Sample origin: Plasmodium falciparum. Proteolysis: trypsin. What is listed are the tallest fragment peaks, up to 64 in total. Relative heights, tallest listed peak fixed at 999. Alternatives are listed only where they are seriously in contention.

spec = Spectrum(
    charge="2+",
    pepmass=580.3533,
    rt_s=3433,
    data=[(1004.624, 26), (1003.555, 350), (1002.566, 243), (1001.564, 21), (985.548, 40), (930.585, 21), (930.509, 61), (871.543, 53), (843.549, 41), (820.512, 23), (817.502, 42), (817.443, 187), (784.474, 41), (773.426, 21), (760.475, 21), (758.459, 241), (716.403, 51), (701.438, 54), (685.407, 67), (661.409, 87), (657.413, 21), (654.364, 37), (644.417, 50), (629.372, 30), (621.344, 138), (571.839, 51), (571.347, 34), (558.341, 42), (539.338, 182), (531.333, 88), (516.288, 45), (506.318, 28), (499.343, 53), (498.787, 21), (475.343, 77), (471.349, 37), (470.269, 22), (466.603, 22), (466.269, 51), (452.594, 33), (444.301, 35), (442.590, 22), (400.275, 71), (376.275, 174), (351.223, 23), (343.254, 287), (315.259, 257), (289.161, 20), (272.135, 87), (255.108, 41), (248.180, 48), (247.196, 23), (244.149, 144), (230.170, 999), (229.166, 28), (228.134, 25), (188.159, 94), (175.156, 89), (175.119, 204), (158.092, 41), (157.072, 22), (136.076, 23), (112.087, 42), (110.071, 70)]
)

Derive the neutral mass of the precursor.
1158.692 Da, obtained as 2 × (m/z − 1.00728).

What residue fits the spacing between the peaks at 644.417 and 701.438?
Spacing 57.021 -> glycine (G), residue mass 57.021.

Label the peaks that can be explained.
R-17 immonium at 112.09 | y1-17 at 158.09 | y1 at 175.12 | internal-IGG at 228.13 | tag ion at 230.17 | y2-17 at 272.14 | y2 at 289.16 | a1 at 315.26 | b1 at 343.25 | b2 at 444.30 | y5 at 516.29 | b3 at 531.33 | precursor-18(2+) at 571.35 | precursor-17(2+) at 571.84 | y6 at 629.37 | b4 at 644.42 | b5 at 701.44 | y7 at 716.40 | b6 at 758.46 | a7 at 843.55 | b7 at 871.54

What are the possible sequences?
  [+229.1629]-ITSIGGINR (confidence 99%)

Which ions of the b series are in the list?
b1, b2, b3, b4, b5, b6 and b7.